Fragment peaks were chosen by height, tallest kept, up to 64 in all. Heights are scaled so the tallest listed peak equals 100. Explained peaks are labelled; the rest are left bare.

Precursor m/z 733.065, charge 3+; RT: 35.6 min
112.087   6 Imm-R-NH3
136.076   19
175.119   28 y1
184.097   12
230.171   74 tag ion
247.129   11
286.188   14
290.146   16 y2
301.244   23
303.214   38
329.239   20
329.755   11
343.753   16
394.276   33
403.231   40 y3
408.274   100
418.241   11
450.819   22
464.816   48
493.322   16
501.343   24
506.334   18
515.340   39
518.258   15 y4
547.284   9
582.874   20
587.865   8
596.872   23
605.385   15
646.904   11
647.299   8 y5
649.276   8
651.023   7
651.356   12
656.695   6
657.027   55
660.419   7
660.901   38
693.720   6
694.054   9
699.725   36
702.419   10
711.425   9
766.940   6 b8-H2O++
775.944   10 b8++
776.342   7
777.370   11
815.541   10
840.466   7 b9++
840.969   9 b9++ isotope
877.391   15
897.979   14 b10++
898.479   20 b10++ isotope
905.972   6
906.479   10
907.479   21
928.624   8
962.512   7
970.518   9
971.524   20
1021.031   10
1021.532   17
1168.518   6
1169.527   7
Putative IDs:
1. (tmt)-TPGK(tmt)TK(tmt)DPEDLDR with a calcium ion in place of two protons (+37.947 Da) (unlocalised), probability 0.40

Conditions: The sample was sourced from Mus musculus. Experimental condition: strain: C57BL/6 background; material: tibialis anterior muscle; health: mixed: healthy and Duchenne muscular dystrophy models; time: 16 weeks of age; multiplexed genotypes: wild type, mdx, mdx52 (3 mice each); fraction: IEF fraction 39. Digestion protease: trypsin. Which instrument and fragmentation? Q Exactive and HCD.